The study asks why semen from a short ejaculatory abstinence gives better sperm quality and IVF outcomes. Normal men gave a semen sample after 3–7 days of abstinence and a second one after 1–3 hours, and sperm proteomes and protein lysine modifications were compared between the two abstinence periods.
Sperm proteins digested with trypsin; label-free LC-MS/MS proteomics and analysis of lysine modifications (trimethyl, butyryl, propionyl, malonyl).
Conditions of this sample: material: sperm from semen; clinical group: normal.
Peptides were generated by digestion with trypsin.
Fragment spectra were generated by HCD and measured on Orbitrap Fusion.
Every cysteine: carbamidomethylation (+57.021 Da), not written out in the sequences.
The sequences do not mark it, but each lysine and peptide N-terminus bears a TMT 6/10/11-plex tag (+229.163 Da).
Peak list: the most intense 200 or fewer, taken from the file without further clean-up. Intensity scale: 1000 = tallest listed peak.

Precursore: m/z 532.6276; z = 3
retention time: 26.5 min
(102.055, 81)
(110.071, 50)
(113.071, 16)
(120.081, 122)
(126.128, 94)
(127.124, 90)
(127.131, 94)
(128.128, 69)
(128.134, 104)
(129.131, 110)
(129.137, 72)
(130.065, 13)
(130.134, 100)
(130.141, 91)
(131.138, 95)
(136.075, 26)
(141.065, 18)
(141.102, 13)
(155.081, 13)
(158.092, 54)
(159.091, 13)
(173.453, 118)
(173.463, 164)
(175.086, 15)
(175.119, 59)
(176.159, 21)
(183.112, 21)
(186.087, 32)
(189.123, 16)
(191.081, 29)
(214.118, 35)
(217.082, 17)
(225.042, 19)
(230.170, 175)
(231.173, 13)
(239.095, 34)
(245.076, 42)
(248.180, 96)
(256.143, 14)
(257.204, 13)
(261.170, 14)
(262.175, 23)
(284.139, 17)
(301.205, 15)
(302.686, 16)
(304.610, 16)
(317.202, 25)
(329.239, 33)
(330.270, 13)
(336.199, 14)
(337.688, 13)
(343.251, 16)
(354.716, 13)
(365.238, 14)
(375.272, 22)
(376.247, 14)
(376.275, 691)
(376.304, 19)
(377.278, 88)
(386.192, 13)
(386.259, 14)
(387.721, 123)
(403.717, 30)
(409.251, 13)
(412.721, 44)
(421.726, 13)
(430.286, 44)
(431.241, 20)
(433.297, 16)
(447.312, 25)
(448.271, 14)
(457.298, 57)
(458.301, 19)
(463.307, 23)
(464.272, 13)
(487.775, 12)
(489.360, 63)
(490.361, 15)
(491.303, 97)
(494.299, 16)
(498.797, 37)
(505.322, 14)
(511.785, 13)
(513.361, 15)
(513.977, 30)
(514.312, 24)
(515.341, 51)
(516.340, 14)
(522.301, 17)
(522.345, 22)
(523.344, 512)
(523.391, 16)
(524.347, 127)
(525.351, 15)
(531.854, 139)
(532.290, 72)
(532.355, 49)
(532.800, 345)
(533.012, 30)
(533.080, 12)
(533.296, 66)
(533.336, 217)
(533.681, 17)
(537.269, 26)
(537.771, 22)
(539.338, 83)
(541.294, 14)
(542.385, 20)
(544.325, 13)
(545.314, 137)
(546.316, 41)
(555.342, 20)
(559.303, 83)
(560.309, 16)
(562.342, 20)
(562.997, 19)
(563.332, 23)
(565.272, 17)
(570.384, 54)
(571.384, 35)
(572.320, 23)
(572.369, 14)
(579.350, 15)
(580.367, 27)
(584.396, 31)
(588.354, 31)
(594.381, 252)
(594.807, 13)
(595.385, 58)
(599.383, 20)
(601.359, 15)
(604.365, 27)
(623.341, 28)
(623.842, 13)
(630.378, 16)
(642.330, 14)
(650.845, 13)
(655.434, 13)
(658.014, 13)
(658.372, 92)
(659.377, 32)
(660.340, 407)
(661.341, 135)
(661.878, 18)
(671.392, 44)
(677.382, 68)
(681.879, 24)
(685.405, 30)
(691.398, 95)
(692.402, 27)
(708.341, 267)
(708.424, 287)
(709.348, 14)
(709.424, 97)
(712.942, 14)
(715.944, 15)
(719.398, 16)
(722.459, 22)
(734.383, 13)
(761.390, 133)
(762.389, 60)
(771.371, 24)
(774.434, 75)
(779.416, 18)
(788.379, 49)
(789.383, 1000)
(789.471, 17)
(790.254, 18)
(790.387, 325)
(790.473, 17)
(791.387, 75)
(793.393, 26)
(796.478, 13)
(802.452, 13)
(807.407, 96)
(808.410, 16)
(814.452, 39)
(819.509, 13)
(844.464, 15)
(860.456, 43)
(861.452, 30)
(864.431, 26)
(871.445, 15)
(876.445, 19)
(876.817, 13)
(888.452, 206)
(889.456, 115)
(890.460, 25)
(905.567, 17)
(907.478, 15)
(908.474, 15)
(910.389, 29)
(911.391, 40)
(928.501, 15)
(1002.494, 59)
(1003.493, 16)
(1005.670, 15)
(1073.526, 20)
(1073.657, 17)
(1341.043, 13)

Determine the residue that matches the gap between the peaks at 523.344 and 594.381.
The spacing of 71.037 matches alanine (A), whose residue mass is 71.037.

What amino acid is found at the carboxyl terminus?
Lysine [K].

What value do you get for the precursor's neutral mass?
Result 1594.861 Da; calc: (m/z − 1.00728) × 3.

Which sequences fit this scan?
SLDDEVNAFK, confident, 99%

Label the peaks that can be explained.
{"789.383": "b5", "376.275": "y1", "523.344": "y2", "660.340": "b4", "790.387": "b5+i", "708.424": "y4", "594.381": "y3", "888.452": "b6", "230.170": "whole tag", "545.314": "b3", "661.341": "b4+i", "761.390": "a5", "524.347": "y2+i", "120.081": "immonium F", "889.456": "b6+i", "129.131": "reporter", "128.134": "reporter", "130.134": "reporter", "709.424": "y4+i", "131.138": "reporter", "691.398": "y4-NH3", "127.131": "reporter", "126.128": "reporter", "130.141": "reporter", "127.124": "reporter", "377.278": "y1+i", "102.055": "immonium E", "791.387": "b5+2i", "129.137": "reporter", "128.128": "reporter", "762.389": "a5+i", "1002.494": "b7", "595.385": "y3+i", "158.092": "NA-CO internal", "430.286": "b2", "860.456": "a6", "245.076": "DE internal", "546.316": "b3+i", "214.118": "VN internal", "186.087": "NA internal", "861.452": "a6+i", "692.402": "y4-NH3+i", "890.460": "b6+2i", "317.202": "b1", "771.371": "b5-H2O", "262.175": "y2²⁺", "1073.526": "b8", "217.082": "DE-CO internal", "1003.493": "b7+i", "525.351": "y2+2i", "642.330": "b4-H2O", "231.173": "whole tag+i", "354.716": "y4²⁺"}

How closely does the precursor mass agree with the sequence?
Calculation gives m/z 532.6276, hence an error of +0.1 ppm.